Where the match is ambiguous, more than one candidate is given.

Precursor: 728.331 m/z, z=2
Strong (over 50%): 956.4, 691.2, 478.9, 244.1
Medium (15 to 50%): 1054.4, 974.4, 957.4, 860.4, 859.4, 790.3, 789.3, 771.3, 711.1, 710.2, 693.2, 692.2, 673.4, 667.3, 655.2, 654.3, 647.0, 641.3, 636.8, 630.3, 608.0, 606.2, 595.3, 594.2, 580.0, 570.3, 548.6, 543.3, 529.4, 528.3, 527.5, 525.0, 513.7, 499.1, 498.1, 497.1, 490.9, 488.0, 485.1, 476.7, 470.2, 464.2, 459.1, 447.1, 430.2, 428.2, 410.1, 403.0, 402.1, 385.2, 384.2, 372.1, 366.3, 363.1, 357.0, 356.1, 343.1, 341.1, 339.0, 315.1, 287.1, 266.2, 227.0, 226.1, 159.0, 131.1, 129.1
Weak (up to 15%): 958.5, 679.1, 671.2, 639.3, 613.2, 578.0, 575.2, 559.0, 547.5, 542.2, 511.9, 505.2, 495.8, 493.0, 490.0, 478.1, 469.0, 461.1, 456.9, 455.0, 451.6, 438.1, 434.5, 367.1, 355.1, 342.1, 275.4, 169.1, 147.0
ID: SAQDPPAPPS[+79.9663]PSPK
How sure: 0.60
Other candidates: SAQDPPAPPSPS[+79.9663]PK (0.40)
From protein: RE1-silencing transcription factor (Rest, Q8VIG1)
Residues: 839-852
Protein's organism: Mus musculus
Explained peaks (best match):
147.0,y1
244.1,y2
428.2,y4
789.3,y7
957.4,y9
1054.4,y10
159.0,b2
287.1,b3
402.1,b4
499.1,b5
667.3,b7
226.1,y2-H2O
594.2,y6-H3PO4
691.2,y7-H3PO4
771.3,y7-H2O
859.4,y9-H3PO4
956.4,y10-H3PO4
384.2,b4-H2O
131.1,a2
478.9,y10-H3PO4^2 or y9^2
790.3,y7 iso1
958.5,y9 iso1

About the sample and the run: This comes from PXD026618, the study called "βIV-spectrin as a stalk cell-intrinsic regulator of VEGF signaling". Taxonomy: Mus musculus. Sample details: material: endothelial cells; extract: phosphopeptide enrichment, Fe-NTA. Spectra were acquired on Orbitrap Fusion Lumos. MS2 resolution: low (0.5 m/z tolerance).